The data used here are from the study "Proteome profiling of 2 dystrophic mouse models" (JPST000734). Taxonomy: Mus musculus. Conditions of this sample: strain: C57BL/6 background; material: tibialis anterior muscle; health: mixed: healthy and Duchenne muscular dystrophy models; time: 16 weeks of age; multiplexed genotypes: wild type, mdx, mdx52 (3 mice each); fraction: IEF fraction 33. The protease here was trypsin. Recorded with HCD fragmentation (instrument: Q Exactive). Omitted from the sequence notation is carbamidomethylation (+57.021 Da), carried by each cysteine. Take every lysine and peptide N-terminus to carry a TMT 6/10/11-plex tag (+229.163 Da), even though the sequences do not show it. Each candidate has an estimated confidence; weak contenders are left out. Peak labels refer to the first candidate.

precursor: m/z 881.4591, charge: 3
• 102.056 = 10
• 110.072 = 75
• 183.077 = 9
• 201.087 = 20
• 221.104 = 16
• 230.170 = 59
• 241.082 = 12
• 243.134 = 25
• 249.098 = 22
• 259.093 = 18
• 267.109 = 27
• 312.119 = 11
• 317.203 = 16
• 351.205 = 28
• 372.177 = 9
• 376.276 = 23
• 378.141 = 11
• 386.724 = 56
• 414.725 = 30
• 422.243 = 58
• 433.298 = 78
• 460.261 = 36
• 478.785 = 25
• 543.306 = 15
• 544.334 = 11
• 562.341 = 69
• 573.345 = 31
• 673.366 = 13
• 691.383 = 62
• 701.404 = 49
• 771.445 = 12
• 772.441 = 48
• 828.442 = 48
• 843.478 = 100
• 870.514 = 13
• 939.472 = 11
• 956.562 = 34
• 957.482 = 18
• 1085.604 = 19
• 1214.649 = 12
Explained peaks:
y1 376.276
y2 433.298
y3 562.341
y4 691.383
y5 828.442
y5++ 414.725
y6 957.482
b1 317.203
b2 460.261
b3 573.345
b4 701.404
b5 772.441
b6 843.478
b7 956.562
b8 1085.604
b9 1214.649
y3-H2O 544.334
y4-H2O 673.366
y6-H2O 939.472
int EA-H2O 183.077
int EA 201.087
int EE-H2O 241.082
int LE 243.134
int EH-H2O 249.098
int EE 259.093
int EH 267.109
int LEE 372.177
E immonium 102.056
H immonium 110.072
cleaved tag 230.170
Top hit: SE[Methyl]LQAALEEAEASLEHEEGK, probability 0.90
Molecular formula: C107[13C]8H186N26[15N]2O42
Precursor error: +2.5 ppm
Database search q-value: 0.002
Protein's organism: Mus musculus
Residues whose order the peaks leave open: A10-L14